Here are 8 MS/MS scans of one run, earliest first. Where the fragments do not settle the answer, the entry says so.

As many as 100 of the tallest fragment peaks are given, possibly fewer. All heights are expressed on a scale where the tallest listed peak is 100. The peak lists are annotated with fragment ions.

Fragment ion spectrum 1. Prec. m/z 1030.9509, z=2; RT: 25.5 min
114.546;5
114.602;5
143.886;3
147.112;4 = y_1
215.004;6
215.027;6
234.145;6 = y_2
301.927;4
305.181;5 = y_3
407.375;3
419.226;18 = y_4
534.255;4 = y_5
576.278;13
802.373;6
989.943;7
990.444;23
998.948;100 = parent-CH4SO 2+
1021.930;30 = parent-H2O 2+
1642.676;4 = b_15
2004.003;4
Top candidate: ESTTSEQSARM[Oxidation]TAMDNASK, probability 0.65; alternatively ESTTSEQSARMTAM[Oxidation]DNASK, probability 0.20
Same sequence; the site is what is uncertain.
Protein match: ATP synthase F(1) complex subunit gamma, mitochondrial (Atp5f1c, Q91VR2)
Residues: 244-262

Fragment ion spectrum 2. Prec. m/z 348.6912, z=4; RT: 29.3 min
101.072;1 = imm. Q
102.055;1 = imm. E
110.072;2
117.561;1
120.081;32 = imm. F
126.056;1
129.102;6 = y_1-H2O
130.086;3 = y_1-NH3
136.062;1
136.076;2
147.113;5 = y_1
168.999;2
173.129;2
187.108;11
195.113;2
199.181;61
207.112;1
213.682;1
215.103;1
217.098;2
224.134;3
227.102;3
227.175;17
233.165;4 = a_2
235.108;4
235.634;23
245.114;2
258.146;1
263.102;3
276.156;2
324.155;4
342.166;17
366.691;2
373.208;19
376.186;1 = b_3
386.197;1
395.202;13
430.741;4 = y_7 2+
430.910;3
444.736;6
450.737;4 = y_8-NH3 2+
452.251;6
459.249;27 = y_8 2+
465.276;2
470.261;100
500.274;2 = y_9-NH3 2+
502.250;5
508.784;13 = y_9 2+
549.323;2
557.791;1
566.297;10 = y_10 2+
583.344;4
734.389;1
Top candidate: LFDVGGQRSERK, probability 0.90
Formula: C59H98N20O19
Error: +2.9 ppm
Protein match: Guanine nucleotide-binding protein G(o) subunit alpha (Gnao1, P18872)
Residues: 199-210

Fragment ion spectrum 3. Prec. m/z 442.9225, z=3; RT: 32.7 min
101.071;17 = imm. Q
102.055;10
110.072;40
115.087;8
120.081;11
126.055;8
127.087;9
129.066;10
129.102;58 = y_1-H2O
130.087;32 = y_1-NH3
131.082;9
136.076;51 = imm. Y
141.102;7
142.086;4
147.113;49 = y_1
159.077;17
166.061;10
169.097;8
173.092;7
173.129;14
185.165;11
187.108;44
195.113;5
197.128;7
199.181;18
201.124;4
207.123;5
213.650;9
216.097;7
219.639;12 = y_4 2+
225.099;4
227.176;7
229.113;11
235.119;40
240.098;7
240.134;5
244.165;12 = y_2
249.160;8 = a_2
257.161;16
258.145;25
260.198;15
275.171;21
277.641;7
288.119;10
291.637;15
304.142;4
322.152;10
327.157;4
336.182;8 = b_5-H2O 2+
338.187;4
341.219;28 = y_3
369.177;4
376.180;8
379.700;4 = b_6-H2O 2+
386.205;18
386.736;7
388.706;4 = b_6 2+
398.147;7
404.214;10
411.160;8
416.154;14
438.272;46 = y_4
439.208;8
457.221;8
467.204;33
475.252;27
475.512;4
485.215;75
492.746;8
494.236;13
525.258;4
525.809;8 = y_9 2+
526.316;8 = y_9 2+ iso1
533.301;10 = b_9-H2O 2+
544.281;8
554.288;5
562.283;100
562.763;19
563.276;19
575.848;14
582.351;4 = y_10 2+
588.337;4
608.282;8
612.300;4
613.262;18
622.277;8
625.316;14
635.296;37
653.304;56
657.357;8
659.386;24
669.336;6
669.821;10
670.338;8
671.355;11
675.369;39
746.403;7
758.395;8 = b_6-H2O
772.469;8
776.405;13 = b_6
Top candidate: YLRQQSLPPPK, probability 0.99
Formula: C61H99N17O16
Error: +0.1 ppm
Protein match: LIM and calponin homology domains-containing protein 1 (Limch1, Q3UH68)
Residues: 488-498
Apparently also in the isolation window: PHSYPALSAEQK (3+), giving 235.119 = b_2 | 275.171 = y_2 | 322.152 = b_3 | 404.214 = y_3 | 475.252 = y_4 | 485.215 = b_4 | 562.283 = y_5 | 653.304 = b_6 | 675.369 = y_6 | 746.403 = y_7

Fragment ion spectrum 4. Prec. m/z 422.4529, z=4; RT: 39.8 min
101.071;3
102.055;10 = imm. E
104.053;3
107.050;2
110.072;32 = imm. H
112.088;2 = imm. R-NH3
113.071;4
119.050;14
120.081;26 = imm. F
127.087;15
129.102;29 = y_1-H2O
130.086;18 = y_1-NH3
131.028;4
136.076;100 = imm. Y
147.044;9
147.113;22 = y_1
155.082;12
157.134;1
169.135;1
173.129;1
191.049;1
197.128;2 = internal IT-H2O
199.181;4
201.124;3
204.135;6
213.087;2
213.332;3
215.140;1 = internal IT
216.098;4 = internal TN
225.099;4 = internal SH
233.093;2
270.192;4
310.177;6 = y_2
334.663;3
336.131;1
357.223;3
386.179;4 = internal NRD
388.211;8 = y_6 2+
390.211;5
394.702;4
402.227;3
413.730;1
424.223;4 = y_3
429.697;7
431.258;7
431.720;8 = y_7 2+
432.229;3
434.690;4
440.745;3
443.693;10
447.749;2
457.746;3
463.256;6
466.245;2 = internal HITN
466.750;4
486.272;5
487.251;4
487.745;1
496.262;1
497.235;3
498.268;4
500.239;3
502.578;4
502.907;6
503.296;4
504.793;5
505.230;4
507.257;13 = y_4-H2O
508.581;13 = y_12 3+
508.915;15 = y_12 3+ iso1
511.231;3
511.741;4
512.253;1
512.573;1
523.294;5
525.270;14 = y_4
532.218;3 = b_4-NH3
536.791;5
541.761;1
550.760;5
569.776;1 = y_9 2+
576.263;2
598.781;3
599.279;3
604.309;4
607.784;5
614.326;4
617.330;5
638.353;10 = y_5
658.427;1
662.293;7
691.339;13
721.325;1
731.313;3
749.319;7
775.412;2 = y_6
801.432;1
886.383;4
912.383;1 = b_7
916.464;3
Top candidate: YNRDFESHITNYK, probability 0.99
Formula: C75H107N21O24
Error: +1.6 ppm
Protein match: Eukaryotic translation initiation factor 3 subunit C (Eif3c, Q8R1B4)
Residues: 148-160

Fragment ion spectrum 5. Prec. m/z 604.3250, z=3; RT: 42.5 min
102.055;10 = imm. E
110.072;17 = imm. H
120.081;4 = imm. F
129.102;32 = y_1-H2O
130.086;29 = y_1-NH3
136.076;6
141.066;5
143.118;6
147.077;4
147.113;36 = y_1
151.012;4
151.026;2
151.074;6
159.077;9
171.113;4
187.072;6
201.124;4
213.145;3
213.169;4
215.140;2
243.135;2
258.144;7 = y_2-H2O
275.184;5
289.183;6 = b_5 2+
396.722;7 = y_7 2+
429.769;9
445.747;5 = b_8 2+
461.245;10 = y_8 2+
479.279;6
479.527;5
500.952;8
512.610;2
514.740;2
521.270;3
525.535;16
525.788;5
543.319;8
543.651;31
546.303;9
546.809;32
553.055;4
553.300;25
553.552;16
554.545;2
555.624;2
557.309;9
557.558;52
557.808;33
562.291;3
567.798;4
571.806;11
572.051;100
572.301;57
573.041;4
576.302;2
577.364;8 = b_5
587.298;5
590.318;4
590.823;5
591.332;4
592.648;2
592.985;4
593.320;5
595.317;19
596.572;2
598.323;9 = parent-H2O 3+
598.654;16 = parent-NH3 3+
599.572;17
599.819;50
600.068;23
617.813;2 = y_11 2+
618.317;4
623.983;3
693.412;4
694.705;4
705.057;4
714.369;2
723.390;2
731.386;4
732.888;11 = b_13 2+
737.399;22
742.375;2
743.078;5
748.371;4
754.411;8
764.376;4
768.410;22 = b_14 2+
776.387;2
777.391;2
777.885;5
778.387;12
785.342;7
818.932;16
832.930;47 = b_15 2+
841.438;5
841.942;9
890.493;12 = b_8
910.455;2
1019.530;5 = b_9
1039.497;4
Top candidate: HLRAVPTDEARAFAEK, probability 0.90
Formula: C79H127N25O24
Error: +2.5 ppm

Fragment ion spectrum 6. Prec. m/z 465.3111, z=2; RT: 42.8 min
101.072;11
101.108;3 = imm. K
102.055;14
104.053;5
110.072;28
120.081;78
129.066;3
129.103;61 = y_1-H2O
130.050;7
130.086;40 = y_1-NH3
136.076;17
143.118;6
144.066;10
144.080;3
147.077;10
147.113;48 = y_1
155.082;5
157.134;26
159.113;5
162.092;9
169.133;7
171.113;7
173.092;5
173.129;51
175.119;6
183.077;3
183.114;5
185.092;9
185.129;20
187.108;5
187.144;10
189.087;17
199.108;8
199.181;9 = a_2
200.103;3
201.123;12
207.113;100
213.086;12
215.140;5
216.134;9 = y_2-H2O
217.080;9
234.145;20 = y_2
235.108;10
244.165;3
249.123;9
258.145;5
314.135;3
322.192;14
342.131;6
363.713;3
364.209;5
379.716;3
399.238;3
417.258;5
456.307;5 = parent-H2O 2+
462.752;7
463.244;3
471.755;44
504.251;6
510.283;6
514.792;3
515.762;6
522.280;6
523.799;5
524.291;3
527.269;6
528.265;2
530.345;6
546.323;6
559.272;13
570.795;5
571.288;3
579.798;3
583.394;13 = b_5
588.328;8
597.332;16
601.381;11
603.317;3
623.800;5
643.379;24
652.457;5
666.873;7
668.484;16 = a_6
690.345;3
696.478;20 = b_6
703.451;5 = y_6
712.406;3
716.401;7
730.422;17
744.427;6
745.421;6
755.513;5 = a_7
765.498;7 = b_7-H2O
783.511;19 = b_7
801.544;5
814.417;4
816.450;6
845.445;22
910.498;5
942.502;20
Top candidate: IIRVTLSK, probability 0.90
Formula: C42H80N12O11
Error: +0.7 ppm
Protein match: Polypyrimidine tract-binding protein 2 (Ptbp2, Q91Z31)
Residues: 404-411

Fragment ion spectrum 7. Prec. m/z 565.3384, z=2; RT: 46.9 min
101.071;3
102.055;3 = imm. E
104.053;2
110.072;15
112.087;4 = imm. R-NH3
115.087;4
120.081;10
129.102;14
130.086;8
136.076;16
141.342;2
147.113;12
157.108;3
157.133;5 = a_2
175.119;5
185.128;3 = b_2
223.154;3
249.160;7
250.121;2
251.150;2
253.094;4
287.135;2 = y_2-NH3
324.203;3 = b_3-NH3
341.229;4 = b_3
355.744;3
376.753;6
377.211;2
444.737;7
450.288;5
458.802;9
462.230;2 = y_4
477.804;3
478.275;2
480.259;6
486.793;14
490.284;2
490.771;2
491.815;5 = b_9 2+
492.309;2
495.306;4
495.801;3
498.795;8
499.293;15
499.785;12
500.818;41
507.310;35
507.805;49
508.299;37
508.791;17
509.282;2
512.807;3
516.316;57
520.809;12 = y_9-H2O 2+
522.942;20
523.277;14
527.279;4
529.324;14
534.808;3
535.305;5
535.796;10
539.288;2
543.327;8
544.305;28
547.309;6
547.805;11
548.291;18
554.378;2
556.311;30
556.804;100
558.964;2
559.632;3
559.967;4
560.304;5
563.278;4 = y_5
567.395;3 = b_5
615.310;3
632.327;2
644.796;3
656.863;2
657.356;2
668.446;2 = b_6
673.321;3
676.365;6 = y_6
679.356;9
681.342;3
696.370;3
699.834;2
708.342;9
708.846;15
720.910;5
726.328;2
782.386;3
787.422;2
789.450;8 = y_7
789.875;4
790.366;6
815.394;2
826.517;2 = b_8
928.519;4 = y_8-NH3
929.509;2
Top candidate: ALRLLTTGRE, probability 0.90
Formula: C48H88N16O15
Error: +0.7 ppm
Protein match: Vacuolar protein sorting-associated protein VTA1 homolog (Vta1, Q9CR26)
Residues: 300-309

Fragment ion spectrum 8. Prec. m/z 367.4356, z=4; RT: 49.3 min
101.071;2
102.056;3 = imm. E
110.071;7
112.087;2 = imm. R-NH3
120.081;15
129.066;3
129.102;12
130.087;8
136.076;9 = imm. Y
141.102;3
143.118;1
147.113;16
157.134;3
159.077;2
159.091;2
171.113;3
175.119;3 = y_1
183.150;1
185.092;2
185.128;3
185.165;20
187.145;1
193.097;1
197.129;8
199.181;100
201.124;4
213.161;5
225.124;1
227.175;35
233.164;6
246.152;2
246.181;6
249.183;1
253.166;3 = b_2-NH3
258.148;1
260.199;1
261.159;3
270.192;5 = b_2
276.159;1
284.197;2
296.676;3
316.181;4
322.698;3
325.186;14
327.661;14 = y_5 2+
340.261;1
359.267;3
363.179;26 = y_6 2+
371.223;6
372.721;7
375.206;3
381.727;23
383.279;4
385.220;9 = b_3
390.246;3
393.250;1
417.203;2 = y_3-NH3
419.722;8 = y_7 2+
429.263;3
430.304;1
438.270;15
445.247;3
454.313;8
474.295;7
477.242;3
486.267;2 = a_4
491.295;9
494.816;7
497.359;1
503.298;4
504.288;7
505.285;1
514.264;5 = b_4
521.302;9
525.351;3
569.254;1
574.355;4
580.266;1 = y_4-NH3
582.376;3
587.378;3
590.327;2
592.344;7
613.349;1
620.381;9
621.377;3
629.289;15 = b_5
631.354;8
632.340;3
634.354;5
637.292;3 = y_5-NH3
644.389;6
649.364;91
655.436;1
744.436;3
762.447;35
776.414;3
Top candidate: RLDEDLAGYCRR, probability 0.90
Formula: C60H99N21O20S
Error: +2.5 ppm
Protein match: 2',3'-cyclic-nucleotide 3'-phosphodiesterase (Cnp, P16330)
Residues: 102-113
Apparently also in the isolation window: LLIIGTTSRK (3+), giving 147.113 = y_1 | 227.175 = b_2 | 340.261 = b_3 | 390.246 = y_3 | 491.295 = y_4 | 592.344 = y_5 | 649.364 = y_6 | 762.447 = y_7

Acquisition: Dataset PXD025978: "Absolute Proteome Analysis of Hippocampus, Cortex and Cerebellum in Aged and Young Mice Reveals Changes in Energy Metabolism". Source species: Mus musculus. Recorded for this sample: strain: C57BL/10J; extract: SDS lysate, MED FASP LysC and trypsin digest. Proteolysis: trypsin. Peptides were fragmented with HCD and the spectra were recorded on Q Exactive HF.